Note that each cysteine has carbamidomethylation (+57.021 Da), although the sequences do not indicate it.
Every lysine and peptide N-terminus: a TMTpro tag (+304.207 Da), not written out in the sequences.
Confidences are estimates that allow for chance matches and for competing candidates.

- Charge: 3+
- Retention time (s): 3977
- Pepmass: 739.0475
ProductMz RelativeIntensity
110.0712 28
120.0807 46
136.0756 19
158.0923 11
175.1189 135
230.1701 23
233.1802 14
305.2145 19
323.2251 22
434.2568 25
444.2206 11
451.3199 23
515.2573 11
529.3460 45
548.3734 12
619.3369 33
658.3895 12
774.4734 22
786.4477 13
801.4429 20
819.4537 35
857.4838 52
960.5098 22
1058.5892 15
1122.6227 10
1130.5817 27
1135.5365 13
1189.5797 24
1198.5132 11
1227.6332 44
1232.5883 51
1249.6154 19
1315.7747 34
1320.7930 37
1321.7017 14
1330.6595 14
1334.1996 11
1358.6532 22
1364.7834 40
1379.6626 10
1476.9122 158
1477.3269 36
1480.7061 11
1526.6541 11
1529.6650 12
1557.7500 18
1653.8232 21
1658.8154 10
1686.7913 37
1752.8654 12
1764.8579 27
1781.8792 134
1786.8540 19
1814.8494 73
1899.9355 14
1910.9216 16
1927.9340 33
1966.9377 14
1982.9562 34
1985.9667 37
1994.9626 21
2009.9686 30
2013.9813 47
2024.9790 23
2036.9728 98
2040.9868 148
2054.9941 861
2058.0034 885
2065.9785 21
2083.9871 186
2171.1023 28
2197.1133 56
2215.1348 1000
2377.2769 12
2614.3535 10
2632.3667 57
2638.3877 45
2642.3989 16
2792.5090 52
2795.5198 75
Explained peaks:
175.1189  y1
529.3460  y4
658.3895  y5
786.4477  y6
857.4838  y7
1249.6154  y11
1653.8232  y15
1781.8792  y16
434.2568  b1
619.3369  b3
819.4537  b5
1358.6532  b10
1557.7500  b12
1686.7913  b13
1814.8494  b14
1927.9340  b15
158.0923  y1-NH3
1135.5365  y10-NH3
1232.5883  y11-NH3
1379.6626  y12-NH3
1480.7061  y13-NH3
1764.8579  y16-NH3
801.4429  b5-H2O
1910.9216  b15-NH3
1330.6595  a10
1786.8540  a14
1899.9355  a15
2215.1348  precursor
120.0807  immonium F
305.2145  tag ion
Rank 1: EQGVTFPSGEAQEQLIR, carrying a sodium ion in place of a proton (+21.982 Da) at an undetermined site
Certainty: 0.90
From protein: Fatty acid synthase (Fasn, P12785); Location: 258-274

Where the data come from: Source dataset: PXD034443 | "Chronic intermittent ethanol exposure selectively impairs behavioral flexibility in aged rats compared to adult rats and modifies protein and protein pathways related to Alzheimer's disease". Sample: Rattus norvegicus. Conditions of this sample: material: hippocampus; time: aged (70 weeks old at start); tmt mix: ethanol gavage and water gavage rats; fraction: 15. The digest was prepared with trypsin. The measurements were made on Q Exactive HF.